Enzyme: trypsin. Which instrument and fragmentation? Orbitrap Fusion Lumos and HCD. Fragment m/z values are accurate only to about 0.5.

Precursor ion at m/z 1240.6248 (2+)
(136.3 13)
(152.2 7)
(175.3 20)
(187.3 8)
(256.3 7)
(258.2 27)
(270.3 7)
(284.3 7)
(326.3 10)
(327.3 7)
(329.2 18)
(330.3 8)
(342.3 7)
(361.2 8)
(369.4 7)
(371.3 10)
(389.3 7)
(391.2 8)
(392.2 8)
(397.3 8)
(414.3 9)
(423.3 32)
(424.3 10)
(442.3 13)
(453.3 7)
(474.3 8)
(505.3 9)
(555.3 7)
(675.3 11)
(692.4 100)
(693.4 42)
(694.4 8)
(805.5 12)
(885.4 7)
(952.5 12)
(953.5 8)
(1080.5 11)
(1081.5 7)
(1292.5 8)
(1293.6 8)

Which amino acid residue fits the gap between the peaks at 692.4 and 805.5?
The spacing of 113.1 matches leucine or isoleucine (L/I), whose residue mass is 113.1.

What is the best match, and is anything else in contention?
  ADAALLDEM[+15.9949]INNIQFIPGDFTR (confidence 0.90)

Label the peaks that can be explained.
y1: 175.3
b2: 187.3
b3: 258.2
b4: 329.2
a5: 414.3
y3: 423.3
b5: 442.3
b6: 555.3
y6-NH3: 675.3
y6: 692.4
y6 isotope: 693.4
y7: 805.5
y8: 952.5
y8 isotope: 953.5
y9: 1080.5
y9 isotope: 1081.5

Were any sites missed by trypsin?
Count: 0.

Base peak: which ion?
It is y6 at m/z 692.4: the last 6 residues (PGDFTR), charge 1+.

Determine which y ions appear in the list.
y1, y3, y6, y7, y8 and y9.